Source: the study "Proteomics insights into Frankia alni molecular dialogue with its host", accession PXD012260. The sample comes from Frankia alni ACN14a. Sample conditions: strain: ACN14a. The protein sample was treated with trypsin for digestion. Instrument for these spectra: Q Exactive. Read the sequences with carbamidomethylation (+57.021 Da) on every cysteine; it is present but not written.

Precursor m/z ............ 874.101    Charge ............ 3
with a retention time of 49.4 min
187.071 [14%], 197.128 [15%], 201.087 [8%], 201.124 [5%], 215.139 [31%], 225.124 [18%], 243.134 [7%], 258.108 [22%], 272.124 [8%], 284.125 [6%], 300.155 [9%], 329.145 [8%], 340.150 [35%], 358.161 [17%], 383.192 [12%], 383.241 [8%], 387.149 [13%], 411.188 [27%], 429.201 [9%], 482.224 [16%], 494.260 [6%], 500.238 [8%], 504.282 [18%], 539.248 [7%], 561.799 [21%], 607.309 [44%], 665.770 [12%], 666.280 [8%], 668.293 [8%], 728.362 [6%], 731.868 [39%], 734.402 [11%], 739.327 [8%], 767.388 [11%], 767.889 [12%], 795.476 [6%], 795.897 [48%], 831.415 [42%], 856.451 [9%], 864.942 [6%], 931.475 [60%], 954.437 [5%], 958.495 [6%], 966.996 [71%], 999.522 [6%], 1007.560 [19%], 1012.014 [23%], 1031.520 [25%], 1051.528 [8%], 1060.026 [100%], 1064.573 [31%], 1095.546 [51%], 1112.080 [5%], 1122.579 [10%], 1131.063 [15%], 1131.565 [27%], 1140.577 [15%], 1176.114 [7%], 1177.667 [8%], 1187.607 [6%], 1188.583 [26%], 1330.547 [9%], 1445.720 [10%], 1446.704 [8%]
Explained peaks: y3 383.241, y7 795.476, y9 1007.560, y9^2+ 504.282, y10 1064.573, y11 1177.667, b9 954.437, b12 1330.547, b12^2+ 665.770
Best candidate: SPTHPTGFETCDLLGPDGELIHVK
Posterior probability: 90%
PTMs: only the fixed ones
Theoretical neutral mass: 2619.2639 Da
Taxon: Frankia alni